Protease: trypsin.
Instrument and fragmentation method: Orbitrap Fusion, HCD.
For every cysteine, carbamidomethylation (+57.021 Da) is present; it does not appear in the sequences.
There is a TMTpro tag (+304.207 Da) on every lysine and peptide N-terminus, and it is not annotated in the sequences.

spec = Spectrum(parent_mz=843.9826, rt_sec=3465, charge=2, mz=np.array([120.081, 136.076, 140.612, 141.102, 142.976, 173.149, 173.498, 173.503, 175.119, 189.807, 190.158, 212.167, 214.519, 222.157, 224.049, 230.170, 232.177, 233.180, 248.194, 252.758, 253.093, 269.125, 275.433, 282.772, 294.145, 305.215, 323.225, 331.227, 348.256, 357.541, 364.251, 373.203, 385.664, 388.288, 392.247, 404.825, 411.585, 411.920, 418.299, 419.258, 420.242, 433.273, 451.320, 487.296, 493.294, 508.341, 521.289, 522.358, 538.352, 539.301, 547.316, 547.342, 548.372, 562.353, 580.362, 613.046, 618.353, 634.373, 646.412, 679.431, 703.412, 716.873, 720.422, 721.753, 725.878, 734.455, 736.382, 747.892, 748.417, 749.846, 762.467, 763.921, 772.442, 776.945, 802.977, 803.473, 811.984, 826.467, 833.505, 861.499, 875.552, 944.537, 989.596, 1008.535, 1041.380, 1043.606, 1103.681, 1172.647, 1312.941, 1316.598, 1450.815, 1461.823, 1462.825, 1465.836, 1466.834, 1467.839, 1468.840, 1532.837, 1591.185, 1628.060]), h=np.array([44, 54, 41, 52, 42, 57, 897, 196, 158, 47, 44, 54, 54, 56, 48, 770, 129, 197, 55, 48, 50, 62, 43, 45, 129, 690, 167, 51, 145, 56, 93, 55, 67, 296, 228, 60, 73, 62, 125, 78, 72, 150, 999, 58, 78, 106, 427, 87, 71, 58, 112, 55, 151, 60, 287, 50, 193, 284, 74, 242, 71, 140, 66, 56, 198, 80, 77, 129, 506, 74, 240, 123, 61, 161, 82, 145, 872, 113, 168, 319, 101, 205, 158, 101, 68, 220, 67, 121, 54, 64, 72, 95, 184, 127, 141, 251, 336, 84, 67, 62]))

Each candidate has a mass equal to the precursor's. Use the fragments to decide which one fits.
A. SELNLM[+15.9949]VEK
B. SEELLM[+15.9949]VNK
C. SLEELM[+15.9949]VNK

Answer A: SELNLM[+15.9949]VEK.

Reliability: 0.99
Matched peaks: {"451.320": "y1", "811.984": "parent-64^2+", "305.215": "whole tag", "748.417": "b4", "521.289": "b2", "861.499": "b5", "580.362": "y2", "634.373": "b3", "679.431": "y3", "762.467": "y4-64", "392.247": "b1", "1043.606": "b7-64", "944.537": "b6-64", "833.505": "a5", "989.596": "y6-64", "1172.647": "b8-64", "826.467": "y4", "875.552": "y5-64", "1008.535": "b6", "364.251": "a1", "493.294": "a2", "720.422": "a4", "562.353": "y2-18"}